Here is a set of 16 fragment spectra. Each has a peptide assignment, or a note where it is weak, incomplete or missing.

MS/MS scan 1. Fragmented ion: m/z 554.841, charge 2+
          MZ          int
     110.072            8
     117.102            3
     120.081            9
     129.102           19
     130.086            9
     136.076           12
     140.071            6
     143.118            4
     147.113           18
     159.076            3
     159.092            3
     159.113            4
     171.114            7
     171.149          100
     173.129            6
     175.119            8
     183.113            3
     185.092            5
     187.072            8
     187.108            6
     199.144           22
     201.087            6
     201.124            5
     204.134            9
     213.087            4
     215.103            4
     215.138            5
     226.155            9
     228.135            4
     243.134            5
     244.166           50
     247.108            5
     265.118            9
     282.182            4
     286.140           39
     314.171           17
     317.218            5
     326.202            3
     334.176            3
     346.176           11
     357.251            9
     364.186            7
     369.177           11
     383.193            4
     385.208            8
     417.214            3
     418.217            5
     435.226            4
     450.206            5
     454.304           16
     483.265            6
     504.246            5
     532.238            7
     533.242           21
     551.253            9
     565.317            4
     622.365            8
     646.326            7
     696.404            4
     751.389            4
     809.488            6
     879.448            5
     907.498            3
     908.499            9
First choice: ISVLNQPPIK, probability 0.85 / ISVLNQPIPK, probability 0.05
The order of two neighbouring residues is in doubt.
Explained intensity: 16%
Assigned peaks for the first candidate: 129.102 y1-H2O+ | 147.113 y1+ | 454.304 y4+ | 357.251 y3+ | 130.086 y1-NH3+ | 173.129 a2+ | 809.488 y7+ | 201.124 b2+ | 282.182 b3-H2O+ | 696.404 y6+ | 183.113 b2-H2O+

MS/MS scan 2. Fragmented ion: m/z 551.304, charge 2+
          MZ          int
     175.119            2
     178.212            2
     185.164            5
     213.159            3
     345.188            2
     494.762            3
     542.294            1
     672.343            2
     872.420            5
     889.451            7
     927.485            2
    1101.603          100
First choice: LVAEASEARR, probability 0.90
Explained intensity: 99%
Assigned peaks: 1101.603 precursor+ | 889.451 y8+ | 872.420 y8-NH3+ | 185.164 a2+ | 494.762 y9++ | 213.159 b2+ | 345.188 y6++ | 175.119 y1+ | 927.485 b9+ | 672.343 y6-NH3+ | 542.294 precursor-H2O++

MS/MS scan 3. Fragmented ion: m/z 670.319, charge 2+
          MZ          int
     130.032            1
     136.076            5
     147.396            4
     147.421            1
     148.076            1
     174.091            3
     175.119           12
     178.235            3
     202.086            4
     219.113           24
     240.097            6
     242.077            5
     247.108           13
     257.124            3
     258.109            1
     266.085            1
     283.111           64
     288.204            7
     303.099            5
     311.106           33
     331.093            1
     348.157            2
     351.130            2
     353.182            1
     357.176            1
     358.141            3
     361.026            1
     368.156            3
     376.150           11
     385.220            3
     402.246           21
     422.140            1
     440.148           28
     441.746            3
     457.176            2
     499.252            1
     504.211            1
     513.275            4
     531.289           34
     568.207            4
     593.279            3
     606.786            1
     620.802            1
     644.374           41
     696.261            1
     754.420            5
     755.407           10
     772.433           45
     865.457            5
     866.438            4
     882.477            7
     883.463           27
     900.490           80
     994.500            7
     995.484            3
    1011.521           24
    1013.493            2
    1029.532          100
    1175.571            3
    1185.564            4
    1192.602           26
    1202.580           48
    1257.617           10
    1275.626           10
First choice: M[+15.9949]YEQQLENLR, probability 0.99
Explained intensity: 79%
Assigned peaks: 1029.532 y8+ | 900.490 y7+ | 283.111 a2+ | 772.433 y6+ | 644.374 y5+ | 531.289 y4+ | 311.106 b2+ | 440.148 b3+ | 883.463 y7-NH3+ | 1192.602 y9+ | 1011.521 y8-H2O+ | 402.246 y3+ | 247.108 b2-CH4SO+ | 175.119 y1+ | 376.150 b3-CH4SO+ | 755.407 y6-NH3+ | 288.204 y2+ | 882.477 y7-H2O+ | 240.097 internal EQ-H2O | 754.420 y6-H2O+ | 136.076 immonium Y | 513.275 y4-H2O+ | 568.207 b4+ | 385.220 y3-NH3+ | 1175.571 y9-NH3+ | 257.124 internal QQ | 441.746 y7-H2O++ | 258.109 internal EQ | 357.176 internal LEN | 499.252 internal EQQL | 696.261 b5+ | 422.140 b3-H2O+ | 504.211 b4-CH4SO+

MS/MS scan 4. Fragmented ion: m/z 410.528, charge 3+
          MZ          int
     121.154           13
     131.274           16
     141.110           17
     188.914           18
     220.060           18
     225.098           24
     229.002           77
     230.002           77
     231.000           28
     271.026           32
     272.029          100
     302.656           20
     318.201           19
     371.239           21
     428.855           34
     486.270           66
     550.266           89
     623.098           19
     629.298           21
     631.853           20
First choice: SHGVNNADM[+15.9949]IR, probability 0.60
Assigned peaks: 550.266 y4+ | 486.270 y4-CH4SO+ | 225.098 b2+ | 371.239 y3-CH4SO+

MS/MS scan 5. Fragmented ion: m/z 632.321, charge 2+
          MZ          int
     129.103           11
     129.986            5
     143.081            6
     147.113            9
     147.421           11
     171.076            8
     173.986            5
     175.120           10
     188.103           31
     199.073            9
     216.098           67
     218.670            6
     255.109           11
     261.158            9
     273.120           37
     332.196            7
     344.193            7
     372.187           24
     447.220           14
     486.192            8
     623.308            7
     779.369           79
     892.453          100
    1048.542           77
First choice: NTGVLFANDANK, probability 0.99
Explained intensity: 88%
Assigned peaks: 892.453 y8+ | 779.369 y7+ | 1048.542 y10+ | 216.098 b2+ | 273.120 b3+ | 188.103 a2+ | 372.187 b4+ | 447.220 y4+ | 129.103 y1-H2O+ | 255.109 b3-H2O+ | 261.158 y2+ | 147.113 y1+ | 199.073 b2-NH3+ | 332.196 y3+ | 344.193 a4+

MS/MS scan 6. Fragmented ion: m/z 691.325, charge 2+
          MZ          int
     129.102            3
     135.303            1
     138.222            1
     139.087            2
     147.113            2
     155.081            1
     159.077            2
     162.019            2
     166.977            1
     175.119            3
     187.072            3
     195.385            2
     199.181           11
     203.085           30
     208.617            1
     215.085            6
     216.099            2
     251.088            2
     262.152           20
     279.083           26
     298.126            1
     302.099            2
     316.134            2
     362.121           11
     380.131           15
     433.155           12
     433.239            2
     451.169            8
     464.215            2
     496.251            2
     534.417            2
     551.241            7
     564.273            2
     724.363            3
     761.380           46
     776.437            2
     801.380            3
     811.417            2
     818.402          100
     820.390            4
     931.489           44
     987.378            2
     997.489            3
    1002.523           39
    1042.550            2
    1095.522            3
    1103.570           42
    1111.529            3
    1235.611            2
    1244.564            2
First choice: M[+15.9949]MTALGPISSDSR, probability 0.60 / MM[+15.9949]TALGPISSDSR, probability 0.40
The peaks do not settle the modification site.
Assigned peaks for the first candidate: 818.402 y8+ | 761.380 y7+ | 931.489 y9+ | 1103.570 y11+ | 1002.523 y10+ | 279.083 b2+ | 262.152 y2+ | 380.131 b3+ | 433.155 b4-H2O+ | 362.121 b3-H2O+ | 451.169 b4+ | 551.241 y5+ | 215.085 b2-CH4SO+ | 175.119 y1+ | 801.380 y8-NH3+ | 464.215 y4+ | 316.134 b3-CH4SO+ | 251.088 a2+ | 155.081 internal GP

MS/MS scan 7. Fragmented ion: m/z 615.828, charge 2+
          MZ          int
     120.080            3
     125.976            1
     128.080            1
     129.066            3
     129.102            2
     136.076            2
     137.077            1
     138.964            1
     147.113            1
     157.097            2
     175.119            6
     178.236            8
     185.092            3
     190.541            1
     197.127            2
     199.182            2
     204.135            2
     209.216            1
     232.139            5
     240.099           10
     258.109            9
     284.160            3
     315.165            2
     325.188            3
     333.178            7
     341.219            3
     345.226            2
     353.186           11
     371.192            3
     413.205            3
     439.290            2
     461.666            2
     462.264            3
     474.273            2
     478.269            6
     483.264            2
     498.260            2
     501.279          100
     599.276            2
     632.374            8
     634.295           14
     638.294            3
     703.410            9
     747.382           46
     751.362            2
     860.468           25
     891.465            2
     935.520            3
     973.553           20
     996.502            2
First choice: EQLILC[+57.0215]ELGR, probability 0.99
Explained intensity: 45%
Assigned peaks: 747.382 y6+ | 860.468 y7+ | 973.553 y8+ | 634.295 y5+ | 353.186 b3-H2O+ | 240.099 b2-H2O+ | 258.109 b2+ | 175.119 y1+ | 478.269 y8-H2O++ | 232.139 y2+ | 371.192 b3+ | 345.226 y3+ | 474.273 y4+

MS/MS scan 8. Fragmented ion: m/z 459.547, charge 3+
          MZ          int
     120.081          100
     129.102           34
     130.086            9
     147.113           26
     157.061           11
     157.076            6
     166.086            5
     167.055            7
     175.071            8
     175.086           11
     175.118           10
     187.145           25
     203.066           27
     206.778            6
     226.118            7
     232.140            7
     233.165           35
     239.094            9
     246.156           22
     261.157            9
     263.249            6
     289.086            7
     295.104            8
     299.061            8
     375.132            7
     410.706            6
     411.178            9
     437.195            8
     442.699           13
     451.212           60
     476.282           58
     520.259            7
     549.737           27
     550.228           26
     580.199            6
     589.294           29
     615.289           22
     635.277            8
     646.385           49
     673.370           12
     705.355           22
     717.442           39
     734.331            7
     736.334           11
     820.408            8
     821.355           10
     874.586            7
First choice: FLQDHTDMQNK, probability 0.99
Explained intensity: 39%
Assigned peaks: 120.081 immonium F | 233.165 a2+ | 129.102 y1-H2O+ | 549.737 b9-H2O++ | 550.228 b9-NH3++ | 147.113 y1+ | 615.289 y10++ | 736.334 y6+ | 261.157 b2+ | 130.086 y1-NH3+ | 635.277 y5+ | 437.195 y7++ | 520.259 y4+ | 375.132 internal DMQ

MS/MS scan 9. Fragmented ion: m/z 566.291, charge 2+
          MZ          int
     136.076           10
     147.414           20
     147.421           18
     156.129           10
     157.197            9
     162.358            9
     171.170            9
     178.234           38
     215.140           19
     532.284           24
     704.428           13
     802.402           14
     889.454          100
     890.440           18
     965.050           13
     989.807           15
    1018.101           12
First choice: LESGNVTGAQR, probability 0.90
Explained intensity: 45%
Assigned peaks: 889.454 y9+ | 532.284 y5+ | 215.140 a2+ | 802.402 y8+

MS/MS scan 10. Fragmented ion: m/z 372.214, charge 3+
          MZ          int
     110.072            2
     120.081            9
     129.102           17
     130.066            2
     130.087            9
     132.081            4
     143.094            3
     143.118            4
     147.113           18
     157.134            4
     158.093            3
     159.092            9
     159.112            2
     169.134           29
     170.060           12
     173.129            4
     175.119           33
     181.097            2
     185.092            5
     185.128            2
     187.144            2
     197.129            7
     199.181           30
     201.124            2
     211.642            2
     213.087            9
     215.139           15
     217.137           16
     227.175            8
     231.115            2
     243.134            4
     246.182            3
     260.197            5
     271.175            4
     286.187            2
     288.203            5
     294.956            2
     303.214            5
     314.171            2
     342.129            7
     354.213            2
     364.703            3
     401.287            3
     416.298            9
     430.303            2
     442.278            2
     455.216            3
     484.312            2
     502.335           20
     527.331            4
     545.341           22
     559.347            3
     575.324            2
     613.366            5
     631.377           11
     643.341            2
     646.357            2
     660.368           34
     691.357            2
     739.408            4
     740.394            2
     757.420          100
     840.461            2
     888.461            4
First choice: ILMPDEIKR, probability 0.99
Explained intensity: 56%
Assigned peaks: 757.420 y6+ | 660.368 y5+ | 175.119 y1+ | 199.181 a2+ | 545.341 y4+ | 215.139 internal EI-CO | 213.087 internal PD | 416.298 y3+ | 227.175 b2+ | 342.129 internal PDE | 303.214 y2+ | 185.092 internal PD-CO | 527.331 y4-H2O+ | 243.134 internal EI | 739.408 y6-H2O+ | 888.461 y7+ | 158.093 y1-NH3+ | 455.216 internal PDEI | 740.394 y6-NH3+ | 643.341 y5-NH3+ | 286.187 y2-NH3+

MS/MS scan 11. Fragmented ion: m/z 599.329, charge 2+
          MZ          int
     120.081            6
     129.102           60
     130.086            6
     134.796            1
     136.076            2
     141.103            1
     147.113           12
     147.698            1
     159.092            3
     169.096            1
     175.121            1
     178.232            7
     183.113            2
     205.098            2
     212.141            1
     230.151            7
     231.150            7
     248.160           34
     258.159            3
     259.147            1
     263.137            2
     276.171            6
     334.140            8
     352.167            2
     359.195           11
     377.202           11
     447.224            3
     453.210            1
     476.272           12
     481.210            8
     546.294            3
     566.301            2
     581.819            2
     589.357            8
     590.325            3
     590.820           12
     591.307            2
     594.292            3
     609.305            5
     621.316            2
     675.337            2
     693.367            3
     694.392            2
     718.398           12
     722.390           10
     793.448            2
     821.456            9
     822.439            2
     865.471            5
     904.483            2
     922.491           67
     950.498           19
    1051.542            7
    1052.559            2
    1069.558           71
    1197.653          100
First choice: KFGFEIVETK, probability 0.99
Explained intensity: 90%
Assigned peaks: 1197.653 precursor+ | 1069.558 y9+ | 922.491 y8+ | 129.102 y1-H2O+ | 248.160 y2+ | 950.498 b8+ | 718.398 y6+ | 590.820 precursor-NH3++ | 147.113 y1+ | 476.272 y4+ | 359.195 y3-H2O+ | 377.202 y3+ | 722.390 b6+ | 821.456 b7+ | 481.210 internal FGFE | 334.140 internal GFE | 589.357 y5+ | 1051.542 b9+ | 230.151 y2-H2O+ | 120.081 immonium F | 276.171 b2+ | 130.086 y1-NH3+ | 609.305 b5+ | 865.471 y7+ | 258.159 b2-H2O+ | 447.224 internal GFEI | 590.325 precursor-H2O++ | 205.098 internal FG | 694.392 a6+ | 352.167 internal FGF | 904.483 y8-H2O+ | 259.147 b2-NH3+

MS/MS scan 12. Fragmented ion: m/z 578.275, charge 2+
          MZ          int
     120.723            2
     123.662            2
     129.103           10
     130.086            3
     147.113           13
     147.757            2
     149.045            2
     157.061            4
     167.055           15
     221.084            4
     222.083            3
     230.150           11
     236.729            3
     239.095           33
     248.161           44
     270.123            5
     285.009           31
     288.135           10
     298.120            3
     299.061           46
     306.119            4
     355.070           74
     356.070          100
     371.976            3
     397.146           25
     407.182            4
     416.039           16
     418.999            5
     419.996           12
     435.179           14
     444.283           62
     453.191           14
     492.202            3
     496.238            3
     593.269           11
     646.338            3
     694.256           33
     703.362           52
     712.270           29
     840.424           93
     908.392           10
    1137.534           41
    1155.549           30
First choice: EWHGSDPVTK, probability 0.99
Explained intensity: 52%
Assigned peaks: 840.424 y8+ | 444.283 y4+ | 703.362 y7+ | 248.161 y2+ | 694.256 b6-H2O+ | 1155.549 precursor+ | 712.270 b6+ | 397.146 internal HGSD | 453.191 b3+ | 435.179 b3-H2O+ | 147.113 y1+ | 230.150 y2-H2O+ | 908.392 b8+ | 129.103 y1-H2O+ | 288.135 a2+ | 492.202 b4-H2O+ | 130.086 y1-NH3+ | 298.120 b2-H2O+ | 646.338 y6+

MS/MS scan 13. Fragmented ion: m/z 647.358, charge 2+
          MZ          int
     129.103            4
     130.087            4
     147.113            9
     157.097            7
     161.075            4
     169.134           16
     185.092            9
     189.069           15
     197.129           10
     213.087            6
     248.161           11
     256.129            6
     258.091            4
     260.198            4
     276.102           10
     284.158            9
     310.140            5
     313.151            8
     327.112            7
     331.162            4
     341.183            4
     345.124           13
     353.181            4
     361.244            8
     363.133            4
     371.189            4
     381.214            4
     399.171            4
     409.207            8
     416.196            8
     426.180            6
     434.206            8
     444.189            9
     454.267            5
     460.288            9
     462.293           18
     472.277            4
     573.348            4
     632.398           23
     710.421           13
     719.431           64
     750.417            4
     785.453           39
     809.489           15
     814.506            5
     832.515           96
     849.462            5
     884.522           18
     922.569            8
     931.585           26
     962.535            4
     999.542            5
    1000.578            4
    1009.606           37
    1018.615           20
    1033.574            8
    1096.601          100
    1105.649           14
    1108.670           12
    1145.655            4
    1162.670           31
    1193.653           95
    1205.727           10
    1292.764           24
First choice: MGSSVLSGITLTK, probability 0.99
Explained intensity: 41%
Assigned peaks: 832.515 y8+ | 719.431 y7+ | 1162.670 y12+ | 931.585 y9+ | 632.398 y6+ | 1018.615 y10+ | 462.293 y4+ | 189.069 b2+ | 1105.649 y11+ | 345.124 b4-H2O+ | 248.161 y2+ | 276.102 b3+ | 147.113 y1+ | 444.189 b5-H2O+ | 361.244 y3+ | 814.506 y8-H2O+ | 129.103 y1-H2O+ | 258.091 b3-H2O+ | 161.075 a2+ | 130.087 y1-NH3+ | 363.133 b4+ | 331.162 internal GSSV

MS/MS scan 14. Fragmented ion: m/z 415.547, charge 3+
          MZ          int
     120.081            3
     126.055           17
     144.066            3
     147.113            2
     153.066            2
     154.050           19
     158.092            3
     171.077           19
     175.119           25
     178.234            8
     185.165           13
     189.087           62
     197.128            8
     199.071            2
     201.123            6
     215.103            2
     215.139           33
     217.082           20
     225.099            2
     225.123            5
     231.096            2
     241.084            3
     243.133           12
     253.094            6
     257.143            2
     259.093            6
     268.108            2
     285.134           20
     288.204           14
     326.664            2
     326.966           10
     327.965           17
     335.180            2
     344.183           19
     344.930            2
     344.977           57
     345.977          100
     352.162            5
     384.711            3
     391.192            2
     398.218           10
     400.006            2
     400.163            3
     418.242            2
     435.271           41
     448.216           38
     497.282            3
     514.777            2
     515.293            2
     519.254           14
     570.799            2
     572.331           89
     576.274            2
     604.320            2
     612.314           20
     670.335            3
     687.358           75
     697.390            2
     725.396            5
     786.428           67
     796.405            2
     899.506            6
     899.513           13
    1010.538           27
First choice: SEELVDHFIR, probability 0.99
Explained intensity: 60%
Assigned peaks: 572.331 y4+ | 687.358 y5+ | 786.428 y6+ | 189.087 a2+ | 435.271 y3+ | 215.139 internal EL-CO | 1010.538 y8-H2O+ | 175.119 y1+ | 285.134 internal HF | 217.082 b2+ | 344.183 y5++ | 288.204 y2+ | 899.513 y7+ | 243.133 internal EL | 398.218 internal HFI | 259.093 internal EE | 253.094 internal DH | 352.162 internal VDH | 225.123 internal EL-H2O | 120.081 immonium F | 384.711 y6-H2O++ | 158.092 y1-NH3+ | 670.335 y5-NH3+ | 241.084 internal EE-H2O | 400.163 internal DHF | 335.180 y5-H2O++ | 257.143 internal HF-CO | 514.777 y8++ | 199.071 b2-H2O+ | 418.242 y3-NH3+ | 215.103 internal VD | 225.099 internal DH-CO | 231.096 internal EE-CO

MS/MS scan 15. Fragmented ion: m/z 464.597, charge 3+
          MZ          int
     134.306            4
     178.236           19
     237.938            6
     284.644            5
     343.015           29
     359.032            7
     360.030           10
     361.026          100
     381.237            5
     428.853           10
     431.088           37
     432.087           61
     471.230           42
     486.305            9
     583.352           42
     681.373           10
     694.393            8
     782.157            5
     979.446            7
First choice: ERGQPLQPPGGKK, probability 0.90
Explained intensity: 28%
Assigned peaks: 471.230 b4+ | 583.352 y6+ | 681.373 b6+ | 486.305 y5+ | 694.393 y7-NH3+ | 284.644 b5++

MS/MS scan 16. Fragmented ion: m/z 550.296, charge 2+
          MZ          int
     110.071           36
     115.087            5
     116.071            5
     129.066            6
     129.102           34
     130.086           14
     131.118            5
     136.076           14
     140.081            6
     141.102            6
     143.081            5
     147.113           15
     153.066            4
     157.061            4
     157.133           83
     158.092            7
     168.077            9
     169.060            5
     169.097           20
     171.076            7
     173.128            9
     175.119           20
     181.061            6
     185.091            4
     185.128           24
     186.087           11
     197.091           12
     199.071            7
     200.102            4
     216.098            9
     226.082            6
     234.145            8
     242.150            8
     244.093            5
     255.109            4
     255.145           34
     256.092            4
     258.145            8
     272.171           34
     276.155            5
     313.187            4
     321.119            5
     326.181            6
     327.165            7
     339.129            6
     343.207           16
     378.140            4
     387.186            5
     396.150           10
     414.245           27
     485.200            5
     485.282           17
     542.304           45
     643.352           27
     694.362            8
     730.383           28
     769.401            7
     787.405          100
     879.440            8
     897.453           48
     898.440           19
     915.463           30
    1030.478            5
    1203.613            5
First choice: ALQGSTGAAAPR, probability 0.99
Explained intensity: 67%
Assigned peaks: 787.405 y9+ | 157.133 a2+ | 897.453 y10-H2O+ | 542.304 y6+ | 255.145 y2-NH3+ | 272.171 y2+ | 915.463 y10+ | 730.383 y8+ | 414.245 y4+ | 643.352 y7+ | 185.128 b2+ | 175.119 y1+ | 169.097 internal AP | 898.440 y10-NH3+ | 485.282 y5+ | 343.207 y3+ | 186.087 internal QG | 242.150 internal LQ | 158.092 y1-NH3+ | 769.401 y9-H2O+ | 326.181 y3-NH3+ | 129.066 internal GA | 141.102 internal AP-CO | 143.081 internal AA | 115.087 internal AA-CO | 200.102 internal GAA | 313.187 b3+

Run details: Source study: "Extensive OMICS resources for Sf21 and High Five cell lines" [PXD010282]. The study covers Spodoptera frugiperda and Trichoplusia ni. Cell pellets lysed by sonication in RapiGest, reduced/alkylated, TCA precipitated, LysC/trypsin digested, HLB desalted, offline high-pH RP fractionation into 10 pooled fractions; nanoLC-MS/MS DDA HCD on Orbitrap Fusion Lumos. Proteolysis was carried out with trypsin. The peak lists were processed by MaxQuant, which moves fragments of known charge to their 1+ m/z.